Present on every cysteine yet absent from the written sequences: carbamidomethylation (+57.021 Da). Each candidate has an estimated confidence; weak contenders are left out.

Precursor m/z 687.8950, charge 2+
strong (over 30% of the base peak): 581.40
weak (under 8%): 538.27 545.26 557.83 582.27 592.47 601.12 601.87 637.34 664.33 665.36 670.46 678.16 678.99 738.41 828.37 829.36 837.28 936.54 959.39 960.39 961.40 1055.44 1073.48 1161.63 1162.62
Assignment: NVPQVVNVQELK[Label:13C(6)15N(2)] (high, 85%)
Mods: a heavy SILAC label on K12 | Monoisotopic mass: 1373.7758 Da | Mass error: -0.3 ppm | Intensity explained: 77% | From protein: Nuclear pore complex protein Nup214 (NUP214, P35658) | Protein positions: 1118-1129 | Species: Homo sapiens | Precursor neutral mass: 1373.775 Da
Peak identities: 1161.63: y10 | 581.40: y10(2+) | 637.34: b6 | 960.39: b9-H2O | 1162.62: y10 iso1

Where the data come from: Taxonomy: Homo sapiens. Sample conditions: strain: 293T; material: cell lysate; extract: streptavidin affinity purification. Proteins were digested with trypsin. The peptides were measured on LTQ Orbitrap Velos. Expect fragment mass errors of up to 0.5 m/z.